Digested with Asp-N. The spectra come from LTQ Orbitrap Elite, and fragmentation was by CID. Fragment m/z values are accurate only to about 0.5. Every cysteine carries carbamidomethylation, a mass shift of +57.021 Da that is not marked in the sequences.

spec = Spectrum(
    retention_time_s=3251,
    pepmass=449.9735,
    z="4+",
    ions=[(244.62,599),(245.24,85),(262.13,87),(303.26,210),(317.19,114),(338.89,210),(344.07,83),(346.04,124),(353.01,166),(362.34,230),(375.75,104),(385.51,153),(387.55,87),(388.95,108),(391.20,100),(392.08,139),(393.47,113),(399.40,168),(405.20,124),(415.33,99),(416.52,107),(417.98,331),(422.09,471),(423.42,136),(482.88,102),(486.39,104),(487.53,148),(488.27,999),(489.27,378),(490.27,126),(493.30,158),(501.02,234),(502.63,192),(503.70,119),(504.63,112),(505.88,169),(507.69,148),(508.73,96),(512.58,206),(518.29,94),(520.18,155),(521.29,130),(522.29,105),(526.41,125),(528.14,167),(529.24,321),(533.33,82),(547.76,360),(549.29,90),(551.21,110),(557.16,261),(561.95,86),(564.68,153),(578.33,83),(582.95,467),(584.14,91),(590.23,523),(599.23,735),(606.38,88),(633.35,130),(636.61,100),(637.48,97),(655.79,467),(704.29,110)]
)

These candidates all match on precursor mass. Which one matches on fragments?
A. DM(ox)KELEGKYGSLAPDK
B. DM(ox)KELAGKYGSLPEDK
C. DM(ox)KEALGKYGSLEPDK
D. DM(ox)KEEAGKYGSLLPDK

(B)

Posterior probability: 0.99
What each peak is: 244.62 is y4(2+); 262.13 is y2; 391.20 is y3 or b3; 488.27 is y4; 489.27 is y4 M+1; 520.18 is b4; 547.76 is y10(2+); 582.95 is y11(2+); 599.23 is b11(2+); 633.35 is b5; 655.79 is b12(2+)